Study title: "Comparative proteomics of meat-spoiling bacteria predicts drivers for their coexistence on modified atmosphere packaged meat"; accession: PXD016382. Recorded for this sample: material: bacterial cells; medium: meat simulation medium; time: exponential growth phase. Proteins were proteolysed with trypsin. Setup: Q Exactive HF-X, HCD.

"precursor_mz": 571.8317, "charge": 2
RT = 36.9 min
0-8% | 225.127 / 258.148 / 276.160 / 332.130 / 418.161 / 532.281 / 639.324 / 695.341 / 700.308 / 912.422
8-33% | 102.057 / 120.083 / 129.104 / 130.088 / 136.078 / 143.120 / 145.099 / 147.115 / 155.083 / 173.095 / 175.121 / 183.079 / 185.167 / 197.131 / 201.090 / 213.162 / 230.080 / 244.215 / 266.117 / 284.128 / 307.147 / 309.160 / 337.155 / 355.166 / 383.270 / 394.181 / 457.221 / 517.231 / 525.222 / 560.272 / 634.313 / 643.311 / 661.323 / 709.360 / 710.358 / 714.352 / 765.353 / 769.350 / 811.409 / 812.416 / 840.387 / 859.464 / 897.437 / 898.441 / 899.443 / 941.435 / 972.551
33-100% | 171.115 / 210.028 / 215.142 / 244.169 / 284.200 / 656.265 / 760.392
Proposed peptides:
  AVLVVTSNDPK [confident, 99%]
Mods: none
Precursor mass error: +12.7 ppm
Matched intensity: 31%
Cleavages seen: 7 of 10
Protein match: Cellulose synthase (CKN69_04575, A0A7Z8CZB3)
Position in protein: 279-289
Taxon: Carnobacterium divergens
Measured neutral mass: 1141.649 Da
Peak identities: 244.17 y2 | 760.39 y7 | 284.20 b3 | 171.12 b2 | 143.12 a2 | 661.32 y6 | 859.46 y8 | 147.12 y1 | 129.10 y1-H2O | 643.31 y6-H2O | 972.55 y9 | 383.27 b4 | 560.27 y5 | 130.09 y1-NH3 | 418.16 internal TSND
Another precursor seems to contribute: EATAIMMSC[Carbamidomethyl]K, charge 2, m/z 571.26; its peaks: 201.09 b2 | 307.15 y2 | 394.18 y3 | 525.22 y4 | 656.27 y5 | 769.35 y6 | 840.39 y7 | 941.44 y8